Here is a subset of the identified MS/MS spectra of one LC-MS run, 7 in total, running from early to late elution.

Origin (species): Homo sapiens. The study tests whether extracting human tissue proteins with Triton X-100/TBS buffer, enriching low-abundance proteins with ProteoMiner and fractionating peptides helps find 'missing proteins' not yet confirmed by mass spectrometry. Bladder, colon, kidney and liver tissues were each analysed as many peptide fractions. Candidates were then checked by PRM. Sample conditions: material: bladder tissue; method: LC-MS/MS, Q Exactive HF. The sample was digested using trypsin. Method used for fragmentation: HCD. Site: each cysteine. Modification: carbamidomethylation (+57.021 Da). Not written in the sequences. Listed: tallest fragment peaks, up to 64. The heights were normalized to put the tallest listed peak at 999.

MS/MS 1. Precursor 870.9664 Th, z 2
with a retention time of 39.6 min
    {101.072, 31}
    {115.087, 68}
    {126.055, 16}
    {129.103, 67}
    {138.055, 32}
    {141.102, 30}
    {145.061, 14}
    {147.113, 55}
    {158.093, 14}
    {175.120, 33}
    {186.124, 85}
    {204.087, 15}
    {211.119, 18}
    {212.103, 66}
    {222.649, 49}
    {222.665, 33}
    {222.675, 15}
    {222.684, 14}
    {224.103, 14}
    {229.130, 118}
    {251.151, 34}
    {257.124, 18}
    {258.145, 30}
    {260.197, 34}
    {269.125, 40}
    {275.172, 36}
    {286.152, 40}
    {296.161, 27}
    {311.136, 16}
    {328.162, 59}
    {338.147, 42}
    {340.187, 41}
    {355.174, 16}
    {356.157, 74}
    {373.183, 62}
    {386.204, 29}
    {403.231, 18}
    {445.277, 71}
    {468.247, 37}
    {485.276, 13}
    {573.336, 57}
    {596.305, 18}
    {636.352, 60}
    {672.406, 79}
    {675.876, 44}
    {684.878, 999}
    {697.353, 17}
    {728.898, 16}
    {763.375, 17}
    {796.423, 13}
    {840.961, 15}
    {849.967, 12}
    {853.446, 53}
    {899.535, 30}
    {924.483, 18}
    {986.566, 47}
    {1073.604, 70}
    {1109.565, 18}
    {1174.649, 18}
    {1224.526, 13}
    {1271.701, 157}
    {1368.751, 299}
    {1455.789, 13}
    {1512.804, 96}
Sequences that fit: {"AR[Deamidated]GSPPTSSNIVQGQIK": "confident"}
Bond coverage: 13 of 16
Peak assignments: 101.072: imm Q | 129.103: y1-18 | 145.061: int. GS | 147.113: y1 | 211.119: b2-18 | 212.103: b2-17 | 229.130: b2 | 260.197: y2 | 269.125: b3-17 | 286.152: b3 | 296.161: int. PPT | 355.174: b4-18 | 356.157: b4-17 | 373.183: b4 | 445.277: y4 | 485.276: y9-17^2+ | 573.336: y5 | 636.352: y12^2+ | 672.406: y6 | 675.876: y13-18^2+ | 684.878: y13^2+ | 899.535: y8 | 986.566: y9 | 1073.604: y10 | 1174.649: y11 | 1271.701: y12 | 1368.751: y13 | 1455.789: y14 | 1512.804: y15

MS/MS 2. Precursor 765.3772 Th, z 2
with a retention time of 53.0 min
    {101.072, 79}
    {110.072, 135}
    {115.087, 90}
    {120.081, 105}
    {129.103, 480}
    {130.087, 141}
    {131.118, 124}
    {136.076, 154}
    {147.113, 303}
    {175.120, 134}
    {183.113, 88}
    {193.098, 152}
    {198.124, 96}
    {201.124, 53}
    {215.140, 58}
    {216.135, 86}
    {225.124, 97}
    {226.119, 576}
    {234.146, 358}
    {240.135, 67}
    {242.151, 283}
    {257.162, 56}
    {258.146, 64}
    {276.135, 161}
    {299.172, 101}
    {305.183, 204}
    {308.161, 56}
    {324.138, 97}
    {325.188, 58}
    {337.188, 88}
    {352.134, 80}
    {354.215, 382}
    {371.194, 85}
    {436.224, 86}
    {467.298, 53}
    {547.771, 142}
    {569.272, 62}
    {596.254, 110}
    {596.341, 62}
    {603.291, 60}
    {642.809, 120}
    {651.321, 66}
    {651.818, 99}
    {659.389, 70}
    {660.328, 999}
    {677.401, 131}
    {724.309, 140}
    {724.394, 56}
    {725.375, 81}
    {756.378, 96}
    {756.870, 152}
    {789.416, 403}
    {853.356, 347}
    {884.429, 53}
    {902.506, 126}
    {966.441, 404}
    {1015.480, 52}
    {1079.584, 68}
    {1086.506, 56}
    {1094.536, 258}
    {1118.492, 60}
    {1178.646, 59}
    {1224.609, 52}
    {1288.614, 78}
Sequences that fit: {"[Gln->pyro-Glu]-QVPQKLEQCMASK": "confident"}
Bond coverage: 11 of 12
Peak assignments: 101.072: imm Q | 129.103: y1-18 | 130.087: y1-17 | 147.113: y1 | 183.113: a2 | 193.098: b2-18 | 198.124: int. PQ-28 | 216.135: y2-18 | 226.119: int. PQ | 234.146: y2 | 257.162: int. QK | 305.183: y3 | 308.161: b3 | 325.188: int. VPQ | 354.215: int. PQK | 371.194: int. LEQ | 436.224: b4 | 467.298: int. PQKL | 547.771: b9^2+ | 596.254: y5 | 596.341: int. PQKLE | 603.291: y10-17^2+ | 651.321: y11-18^2+ | 651.818: y11-17^2+ | 659.389: b6-18 | 660.328: y11^2+ | 677.401: b6 | 724.309: y6 | 756.378: prec-18^2+ | 756.870: prec-17^2+ | 789.416: b7-17 | 853.356: y7 | 966.441: y8 | 1094.536: b9

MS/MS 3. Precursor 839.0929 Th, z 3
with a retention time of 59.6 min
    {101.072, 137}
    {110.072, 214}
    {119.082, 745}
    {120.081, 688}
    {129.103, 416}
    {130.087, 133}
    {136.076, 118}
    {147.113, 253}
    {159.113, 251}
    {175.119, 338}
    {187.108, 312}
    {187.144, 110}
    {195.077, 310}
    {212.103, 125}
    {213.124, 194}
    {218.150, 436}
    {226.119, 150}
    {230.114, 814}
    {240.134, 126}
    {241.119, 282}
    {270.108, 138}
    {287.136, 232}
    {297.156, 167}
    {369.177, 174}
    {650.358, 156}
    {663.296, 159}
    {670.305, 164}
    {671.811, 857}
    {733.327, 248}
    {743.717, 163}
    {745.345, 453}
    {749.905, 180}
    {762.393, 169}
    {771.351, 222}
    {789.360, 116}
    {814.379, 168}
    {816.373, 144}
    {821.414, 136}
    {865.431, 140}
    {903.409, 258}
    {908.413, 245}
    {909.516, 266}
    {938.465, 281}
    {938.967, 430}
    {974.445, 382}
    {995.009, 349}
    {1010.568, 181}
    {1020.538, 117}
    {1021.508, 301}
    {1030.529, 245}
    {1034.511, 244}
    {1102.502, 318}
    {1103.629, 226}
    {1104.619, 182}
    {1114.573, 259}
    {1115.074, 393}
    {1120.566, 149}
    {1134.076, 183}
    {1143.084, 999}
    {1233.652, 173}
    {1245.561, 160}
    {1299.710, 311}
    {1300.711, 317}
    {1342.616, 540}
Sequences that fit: {"TQGPAALFDDHKLVLHTSSYDAK isolated at M+1": "probable"}
Bond coverage: 13 of 22
Peak assignments: 101.072: imm Q | 110.072: imm H | 120.081: imm F | 129.103: y1-18 | 130.087: y1-17 | 136.076: imm Y | 147.113: y1 | 212.103: b2-18 | 218.150: y2 | 226.119: int. GPA | 230.114: b2 | 240.134: int. PAA | 270.108: b3-17 | 287.136: b3 | 297.156: int. GPAA | 670.305: y6 | 749.905: y13^2+ | 762.393: y21^3+ | 771.351: y7 | 908.413: y8 | 938.465: y16^2+ | 938.967: y16^2+ isotope | 995.009: y17^2+ | 1030.529: y18^2+ | 1114.573: y20^2+ | 1115.074: y20^2+ isotope | 1120.566: y10 | 1134.076: y21-18^2+ | 1143.084: y21^2+ | 1233.652: y11

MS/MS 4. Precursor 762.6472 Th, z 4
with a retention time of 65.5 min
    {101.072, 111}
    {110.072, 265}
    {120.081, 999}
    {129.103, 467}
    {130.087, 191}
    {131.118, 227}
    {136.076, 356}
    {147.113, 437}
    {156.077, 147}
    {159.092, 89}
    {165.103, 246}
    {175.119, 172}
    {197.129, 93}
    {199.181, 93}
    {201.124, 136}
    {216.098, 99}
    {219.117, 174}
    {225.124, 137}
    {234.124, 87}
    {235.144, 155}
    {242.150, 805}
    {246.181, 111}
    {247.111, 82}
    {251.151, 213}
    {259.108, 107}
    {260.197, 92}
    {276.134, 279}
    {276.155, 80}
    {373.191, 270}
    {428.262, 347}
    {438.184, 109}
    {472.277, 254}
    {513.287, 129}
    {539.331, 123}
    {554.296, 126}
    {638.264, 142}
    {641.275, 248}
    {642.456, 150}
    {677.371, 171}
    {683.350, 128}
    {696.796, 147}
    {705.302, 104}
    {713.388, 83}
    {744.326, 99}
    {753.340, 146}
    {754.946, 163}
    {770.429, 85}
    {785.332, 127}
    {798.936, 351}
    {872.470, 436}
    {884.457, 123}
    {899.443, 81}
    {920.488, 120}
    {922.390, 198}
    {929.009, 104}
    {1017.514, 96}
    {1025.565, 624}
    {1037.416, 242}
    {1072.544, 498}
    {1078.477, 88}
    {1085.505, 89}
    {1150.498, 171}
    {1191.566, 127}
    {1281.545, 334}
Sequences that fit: {"FQESNDKTQLIFGSVTNIPAKDAAPVEK": "probable"}
Bond coverage: 11 of 27
Peak assignments: 101.072: imm Q | 120.081: imm F | 129.103: y1-18 | 130.087: y1-17 | 147.113: y1 | 259.108: b2-17 | 276.134: b2 | 276.155: y2 | 472.277: y4 | 513.287: y10^2+ | 554.296: int. PAKDAA | 677.371: y13^2+ | 770.429: y15^2+ | 798.936: y16^2+ | 872.470: y17^2+ | 920.488: y18-17^2+ | 929.009: y18^2+ | 1025.565: y10 | 1078.477: b9 | 1191.566: b10

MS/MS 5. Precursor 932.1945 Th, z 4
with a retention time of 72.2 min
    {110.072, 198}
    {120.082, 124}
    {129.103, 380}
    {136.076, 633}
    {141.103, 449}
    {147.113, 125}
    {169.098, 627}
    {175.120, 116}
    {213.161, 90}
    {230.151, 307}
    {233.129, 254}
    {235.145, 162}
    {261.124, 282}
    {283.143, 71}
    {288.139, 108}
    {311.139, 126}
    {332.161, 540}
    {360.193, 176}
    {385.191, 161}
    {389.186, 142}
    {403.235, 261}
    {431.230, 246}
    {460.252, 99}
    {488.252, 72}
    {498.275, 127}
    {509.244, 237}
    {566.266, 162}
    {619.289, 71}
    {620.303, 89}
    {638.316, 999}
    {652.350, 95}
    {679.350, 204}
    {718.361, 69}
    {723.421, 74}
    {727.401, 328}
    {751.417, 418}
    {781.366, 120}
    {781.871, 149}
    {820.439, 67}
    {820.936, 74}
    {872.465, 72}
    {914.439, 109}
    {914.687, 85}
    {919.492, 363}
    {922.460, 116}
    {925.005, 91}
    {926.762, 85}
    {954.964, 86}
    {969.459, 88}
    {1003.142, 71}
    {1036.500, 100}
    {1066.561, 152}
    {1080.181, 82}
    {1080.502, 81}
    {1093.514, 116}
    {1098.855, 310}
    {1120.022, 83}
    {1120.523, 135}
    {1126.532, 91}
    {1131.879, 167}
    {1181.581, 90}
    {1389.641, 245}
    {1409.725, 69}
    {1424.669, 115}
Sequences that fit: {"APYVGMVTKPANEQSQDFSIHNEDFPALPGSSYK isolated at M+1": "probable"}
Bond coverage: 17 of 33
Peak assignments: 110.072: imm H | 120.082: imm F | 129.103: y1-18 | 136.076: imm Y | 141.103: a2 | 147.113: y1 | 169.098: b2 | 230.151: int. TK | 233.129: int. PY-28 | 261.124: int. PY | 283.143: int. PAN | 288.139: int. VGM | 332.161: b3 | 360.193: int. PYV | 389.186: int. GMVT | 403.235: a4 | 431.230: b4 | 460.252: y9^2+ | 488.252: b5 | 619.289: b6 | 620.303: y6-18 | 638.316: y6 | 718.361: b7 | 781.366: y14^2+ | 781.871: y14^2+ isotope | 919.492: y9 | 926.762: y25^3+ | 954.964: y17^2+ | 969.459: y26^3+ | 1003.142: y27^3+ | 1066.561: y10 | 1098.855: y30^3+ | 1120.022: y20^2+ | 1120.523: y20^2+ isotope | 1131.879: y31^3+ | 1181.581: y11 | 1389.641: y25^2+ | 1424.669: y13

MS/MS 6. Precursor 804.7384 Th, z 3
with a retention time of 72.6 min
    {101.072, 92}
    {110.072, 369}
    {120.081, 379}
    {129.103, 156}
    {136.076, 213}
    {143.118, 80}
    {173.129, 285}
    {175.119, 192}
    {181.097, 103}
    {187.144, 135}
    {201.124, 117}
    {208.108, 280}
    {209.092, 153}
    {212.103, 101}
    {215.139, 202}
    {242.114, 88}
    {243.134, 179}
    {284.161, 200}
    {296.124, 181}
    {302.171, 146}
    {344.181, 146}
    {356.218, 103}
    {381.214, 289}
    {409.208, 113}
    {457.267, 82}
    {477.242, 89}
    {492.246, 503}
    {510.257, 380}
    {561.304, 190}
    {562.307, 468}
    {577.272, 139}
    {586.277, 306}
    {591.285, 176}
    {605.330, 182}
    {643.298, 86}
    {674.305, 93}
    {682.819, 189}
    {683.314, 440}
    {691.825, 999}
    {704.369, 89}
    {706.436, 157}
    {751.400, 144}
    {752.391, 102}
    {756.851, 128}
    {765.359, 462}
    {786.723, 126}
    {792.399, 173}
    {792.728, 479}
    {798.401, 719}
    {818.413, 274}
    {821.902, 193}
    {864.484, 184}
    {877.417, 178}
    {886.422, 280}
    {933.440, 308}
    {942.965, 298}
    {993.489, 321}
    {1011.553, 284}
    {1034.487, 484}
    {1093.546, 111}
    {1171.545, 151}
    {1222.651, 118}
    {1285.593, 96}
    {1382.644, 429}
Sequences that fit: {"QPSLTLELFPNHTDNLNSSQR isolated at M+1": "probable"}
Bond coverage: 16 of 20
Peak assignments: 101.072: a1 | 110.072: imm H | 120.081: imm F | 173.129: int. SL-28 | 175.119: y1 | 187.144: int. LT-28 | 201.124: int. SL | 208.108: b2-18 | 209.092: b2-17 | 212.103: int. PN | 215.139: int. LT | 243.134: int. LE | 284.161: int. SLT-18 | 296.124: b3-17 | 302.171: int. SLT | 344.181: int. TLE | 356.218: int. LEL | 409.208: b4-17 | 457.267: int. LTLE | 477.242: y4 | 510.257: b5-17 | 577.272: y10-18^2+ | 586.277: y10^2+ | 591.285: y5 | 643.298: y11^2+ | 682.819: y12-18^2+ | 683.314: y12-17^2+ | 691.825: y12^2+ | 704.369: y6 | 751.400: b7-18 | 756.851: y13-17^2+ | 765.359: y13^2+ | 798.401: prec-18^3+ | 818.413: y7 | 821.902: y14^2+ | 864.484: b8-18 | 877.417: y15-18^2+ | 886.422: y15^2+ | 933.440: y8 | 942.965: y16^2+ | 993.489: y17^2+ | 1011.553: b9-18 | 1034.487: y9 | 1093.546: y19^2+ | 1171.545: y10 | 1222.651: b11-18 | 1285.593: y11 | 1382.644: y12

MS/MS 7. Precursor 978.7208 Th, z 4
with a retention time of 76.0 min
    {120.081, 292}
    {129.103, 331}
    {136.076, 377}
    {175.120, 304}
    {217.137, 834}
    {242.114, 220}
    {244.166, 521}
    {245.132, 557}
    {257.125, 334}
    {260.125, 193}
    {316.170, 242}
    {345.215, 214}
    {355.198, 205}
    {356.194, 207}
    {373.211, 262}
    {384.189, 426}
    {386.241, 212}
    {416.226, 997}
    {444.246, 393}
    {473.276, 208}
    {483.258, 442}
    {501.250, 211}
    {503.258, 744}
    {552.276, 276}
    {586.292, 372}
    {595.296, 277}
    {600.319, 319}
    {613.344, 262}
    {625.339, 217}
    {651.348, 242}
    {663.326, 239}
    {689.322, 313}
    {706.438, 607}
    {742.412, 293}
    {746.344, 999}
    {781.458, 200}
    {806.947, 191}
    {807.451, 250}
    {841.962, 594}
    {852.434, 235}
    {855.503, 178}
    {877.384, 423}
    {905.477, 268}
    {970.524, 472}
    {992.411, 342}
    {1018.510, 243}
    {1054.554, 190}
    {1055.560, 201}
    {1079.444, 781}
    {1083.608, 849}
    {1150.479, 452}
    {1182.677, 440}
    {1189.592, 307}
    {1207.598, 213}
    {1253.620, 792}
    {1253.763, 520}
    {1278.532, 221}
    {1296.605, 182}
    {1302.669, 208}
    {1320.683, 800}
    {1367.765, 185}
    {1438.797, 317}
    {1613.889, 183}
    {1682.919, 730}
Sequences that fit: {"KSAVSPSTFNTSIPTNAVSVVSSVDSAQASDMGGESPGSR": "probable"}
Bond coverage: 16 of 39
Peak assignments: 120.081: imm F | 175.120: y1 | 242.114: int. SPG | 355.198: int. AVSP | 373.211: int. SVVS | 384.189: int. PTNA | 386.241: b4 | 416.226: y4 | 473.276: b5 | 483.258: int. PTNAV | 503.258: y5 | 552.276: b11-17^2+ | 595.296: b12-18^2+ | 689.322: y7 | 746.344: y8 | 852.434: b17^2+ | 877.384: y9 | 905.477: b9 | 992.411: y10 | 1079.444: y11 | 1150.479: y12 | 1189.592: b12-18 | 1207.598: b12 | 1278.532: y13 | 1296.605: y27^2+ | 1302.669: b13-18 | 1320.683: b13